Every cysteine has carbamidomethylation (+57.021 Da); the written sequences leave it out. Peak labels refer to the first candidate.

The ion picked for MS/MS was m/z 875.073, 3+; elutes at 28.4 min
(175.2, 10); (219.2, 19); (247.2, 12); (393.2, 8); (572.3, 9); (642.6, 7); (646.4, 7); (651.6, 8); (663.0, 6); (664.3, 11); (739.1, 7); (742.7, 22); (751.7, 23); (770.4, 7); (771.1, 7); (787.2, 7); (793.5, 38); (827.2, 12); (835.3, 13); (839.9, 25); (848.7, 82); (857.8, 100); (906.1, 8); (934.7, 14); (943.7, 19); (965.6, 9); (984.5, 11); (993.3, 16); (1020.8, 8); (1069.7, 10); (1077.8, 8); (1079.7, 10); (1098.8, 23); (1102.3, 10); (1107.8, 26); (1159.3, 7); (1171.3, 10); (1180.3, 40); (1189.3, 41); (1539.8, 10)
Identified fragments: y1 175.2, a2 219.2, b2 247.2, y15+++ 572.3, y11-H2O++ 642.6, y5 646.4, y11++ 651.6, y21+++ 739.1, y13-H2O++ 742.7, y13++ 751.7, y22-H2O+++ 787.2, y22+++ 793.5, y7 or y15-H2O++ 848.7, y15++ 857.8, y16-H2O++ 906.1, y17++ 943.7, y18++ 993.3, y21-H2O++ or y21-NH3++ 1098.8, y21++ 1107.8, y22-H2O++ 1180.3, y22++ 1189.3
Candidate peptides:
#1 FVYGGDVGDPDAEPSRLSDAERDR (confidence 90%)
Modifications: none
Explained intensity: 73%
Bond coverage: 9 of 23
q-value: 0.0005
Measured neutral mass: 2622.197 Da
Residues the ladder does not order: F1-V2, G4-D6, G8-D9, P10-D11, A12-E13, P14-D19, A20-D23

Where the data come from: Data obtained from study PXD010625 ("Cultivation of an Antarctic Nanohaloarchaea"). Sample details: run type: fraction series; organism: Candidatus Nanohaloarchaeum antarcticus with Halorubrum lacusprofundi (enrichment co-culture); material: cells (whole cell protein extract); extract: SDS-PAGE gel slice, in-gel trypsin digest; fraction: gel slice 52-95 kDa. The proteins were cleaved with trypsin. Acquisition instrument: Orbitrap Fusion Lumos. Fragment tolerance: 0.5 m/z.